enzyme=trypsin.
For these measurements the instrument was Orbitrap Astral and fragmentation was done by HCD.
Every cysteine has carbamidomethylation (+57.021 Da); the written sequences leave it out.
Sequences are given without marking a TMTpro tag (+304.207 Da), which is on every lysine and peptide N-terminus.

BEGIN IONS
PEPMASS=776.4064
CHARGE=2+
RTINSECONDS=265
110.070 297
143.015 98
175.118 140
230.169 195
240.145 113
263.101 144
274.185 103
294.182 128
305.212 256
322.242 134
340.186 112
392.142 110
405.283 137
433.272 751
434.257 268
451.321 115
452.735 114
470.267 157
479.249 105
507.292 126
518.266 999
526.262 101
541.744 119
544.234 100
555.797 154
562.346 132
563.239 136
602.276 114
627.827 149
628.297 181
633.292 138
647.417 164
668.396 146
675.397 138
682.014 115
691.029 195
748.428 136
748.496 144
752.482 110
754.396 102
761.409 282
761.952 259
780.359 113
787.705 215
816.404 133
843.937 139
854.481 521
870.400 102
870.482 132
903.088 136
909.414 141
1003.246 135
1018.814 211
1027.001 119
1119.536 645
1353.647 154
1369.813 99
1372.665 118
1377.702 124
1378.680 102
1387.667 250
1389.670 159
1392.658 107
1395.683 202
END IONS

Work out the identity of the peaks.
  175.118 y1
  518.266 y5
  633.292 y6
  780.359 y7
  1119.536 y10
  433.272 b1
  1377.702 b10
  340.186 internal-PIE
  392.142 internal-EFD
  602.276 internal-PIEFD
  305.212 whole tag

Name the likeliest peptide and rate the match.
QPIEFDATGNR
Est. probability: 0.99

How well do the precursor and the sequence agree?
From the calculated m/z, 776.4080, an error of -2.0 ppm follows.

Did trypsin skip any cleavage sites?
Zero missed sites.